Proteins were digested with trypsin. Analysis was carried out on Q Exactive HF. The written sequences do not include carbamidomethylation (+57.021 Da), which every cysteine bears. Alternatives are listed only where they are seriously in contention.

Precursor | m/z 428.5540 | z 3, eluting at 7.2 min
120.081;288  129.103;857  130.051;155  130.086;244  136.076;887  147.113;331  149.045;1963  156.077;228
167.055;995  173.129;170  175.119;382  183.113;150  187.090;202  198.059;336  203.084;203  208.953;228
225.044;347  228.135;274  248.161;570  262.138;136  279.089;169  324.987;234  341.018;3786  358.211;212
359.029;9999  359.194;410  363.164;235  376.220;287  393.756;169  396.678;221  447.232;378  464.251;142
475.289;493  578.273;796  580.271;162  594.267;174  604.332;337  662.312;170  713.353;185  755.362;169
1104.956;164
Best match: KATYDTEVQTK (confidence 99%)
Formula: C55H90N14O21; Theoretical neutral mass: 1282.6405 Da; Matched intensity: 19%; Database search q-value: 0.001; Measured neutral mass: 1282.640 Da
Matched peaks:
y1-H2O: 129.103
y1-NH3: 130.086
imm Y: 136.076
y1: 147.113
b2-NH3: 183.113
y2: 248.161
y3-H2O: 358.211
y3-NH3: 359.194
y3: 376.220
b7-NH3 2+: 396.678
b4: 464.251
y4: 475.289
y5: 604.332
b6-H2O: 662.312